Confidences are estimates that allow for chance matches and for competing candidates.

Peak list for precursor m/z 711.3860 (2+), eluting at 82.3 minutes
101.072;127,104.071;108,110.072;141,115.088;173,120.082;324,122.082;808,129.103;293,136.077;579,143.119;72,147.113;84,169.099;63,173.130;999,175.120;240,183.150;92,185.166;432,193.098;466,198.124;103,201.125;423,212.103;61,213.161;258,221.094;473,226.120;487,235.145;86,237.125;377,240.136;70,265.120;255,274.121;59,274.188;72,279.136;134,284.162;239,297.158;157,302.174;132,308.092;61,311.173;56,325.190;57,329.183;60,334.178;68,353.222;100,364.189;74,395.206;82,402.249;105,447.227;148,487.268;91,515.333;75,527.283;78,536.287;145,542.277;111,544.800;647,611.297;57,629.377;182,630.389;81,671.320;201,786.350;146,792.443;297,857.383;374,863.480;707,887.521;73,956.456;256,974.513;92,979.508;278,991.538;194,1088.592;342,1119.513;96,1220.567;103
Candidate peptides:
1. GYLPQAYNLQVR | 99%
Elemental formula: C65H100N18O18 | Theoretical neutral mass: 1420.7463 Da | Intensity explained: 36% | Taxon: Ixodes scapularis
Peak identities: [(101.072, "Imm-Q"), (136.077, "Imm-Y"), (175.120, "y1"), (193.098, "a2"), (221.094, "b2"), (274.188, "y2"), (297.158, "internal-PQA"), (334.178, "b3"), (402.249, "y3"), (515.333, "y4"), (536.287, "y9-NH3++"), (544.800, "y9++"), (629.377, "y5"), (792.443, "y6"), (863.480, "y7"), (974.513, "y8-NH3"), (991.538, "y8"), (1088.592, "y9")]
Looks chimeric with: TVTYVADEFGYR, charge 2, m/z 710.85; its peaks: b2 201.125, b3 302.174, y3 395.206, y4 542.277, y5 671.320, y6 786.350, y7 857.383, y8 956.456, y9 1119.513, y10 1220.567

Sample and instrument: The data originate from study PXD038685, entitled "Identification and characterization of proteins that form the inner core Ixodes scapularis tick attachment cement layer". Organisms in this study: Ixodes scapularis and Oryctolagus cuniculus. The sample: extract: urea protein extract, trypsin digest. The peptides come from proteins digested with trypsin. The experiment used Q Exactive HF as its mass spectrometer.